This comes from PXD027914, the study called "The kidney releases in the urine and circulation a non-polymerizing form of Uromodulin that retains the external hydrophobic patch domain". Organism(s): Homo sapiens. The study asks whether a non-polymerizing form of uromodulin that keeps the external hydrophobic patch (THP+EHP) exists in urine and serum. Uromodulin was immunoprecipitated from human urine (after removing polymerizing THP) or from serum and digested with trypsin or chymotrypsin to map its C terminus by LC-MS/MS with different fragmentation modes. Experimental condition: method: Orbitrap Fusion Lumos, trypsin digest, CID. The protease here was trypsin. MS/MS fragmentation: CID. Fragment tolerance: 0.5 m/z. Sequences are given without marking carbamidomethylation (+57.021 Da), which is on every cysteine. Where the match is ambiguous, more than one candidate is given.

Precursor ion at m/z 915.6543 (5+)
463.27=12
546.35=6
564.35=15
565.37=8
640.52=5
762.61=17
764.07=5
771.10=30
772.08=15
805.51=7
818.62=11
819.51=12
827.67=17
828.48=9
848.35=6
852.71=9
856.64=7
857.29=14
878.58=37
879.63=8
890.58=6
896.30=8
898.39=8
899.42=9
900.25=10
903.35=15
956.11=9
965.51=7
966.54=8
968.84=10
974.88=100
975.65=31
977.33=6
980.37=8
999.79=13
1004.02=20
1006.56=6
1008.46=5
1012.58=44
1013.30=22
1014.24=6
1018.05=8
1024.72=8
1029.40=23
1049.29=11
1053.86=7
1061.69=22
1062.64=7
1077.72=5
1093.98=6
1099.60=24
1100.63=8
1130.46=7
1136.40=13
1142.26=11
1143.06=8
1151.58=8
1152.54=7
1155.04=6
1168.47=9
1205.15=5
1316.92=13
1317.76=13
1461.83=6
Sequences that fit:
* HLIVTPSGCGEQNM[Oxidation]IGMTPTVIAVHYLDETEQWEKFGLEK - 60%
* HLIVTPSGCGEQNMIGM[Oxidation]TPTVIAVHYLDETEQWEKFGLEK - 25%
The peaks do not settle the modification site.
Source protein: Complement C3 (C3, P01024); Protein positions: 1002-1041; Precursor neutral mass: 4573.235 Da
Interpreted peaks (top candidate):
463.27=12 b4
546.35=6 b5-H2O
564.35=15 b5
565.37=8 unassigned
640.52=5 b12 2+
762.61=17 y12 2+
764.07=5 unassigned
771.10=30 b14 2+
772.08=15 unassigned
805.51=7 b8
818.62=11 unassigned
819.51=12 unassigned
827.67=17 b15 2+
828.48=9 unassigned
848.35=6 unassigned
852.71=9 unassigned
856.64=7 unassigned
857.29=14 unassigned
878.58=37 y22 3+
879.63=8 unassigned
890.58=6 unassigned
896.30=8 unassigned
898.39=8 unassigned
899.42=9 unassigned
900.25=10 unassigned
903.35=15 unassigned
956.11=9 unassigned
965.51=7 b9
966.54=8 unassigned
968.84=10 unassigned
974.88=100 y25 3+
975.65=31 unassigned
977.33=6 unassigned
980.37=8 unassigned
999.79=13 unassigned
1004.02=20 unassigned
1006.56=6 unassigned
1008.46=5 unassigned
1012.58=44 y26 3+
1013.30=22 unassigned
1014.24=6 unassigned
1018.05=8 unassigned
1024.72=8 unassigned
1029.40=23 unassigned
1049.29=11 unassigned
1053.86=7 unassigned
1061.69=22 unassigned
1062.64=7 unassigned
1077.72=5 unassigned
1093.98=6 unassigned
1099.60=24 y28 3+
1100.63=8 unassigned
1130.46=7 unassigned
1136.40=13 unassigned
1142.26=11 y29 3+
1143.06=8 unassigned
1151.58=8 b11
1152.54=7 b11 iso1
1155.04=6 unassigned
1168.47=9 unassigned
1205.15=5 unassigned
1316.92=13 y22 2+
1317.76=13 unassigned
1461.83=6 unassigned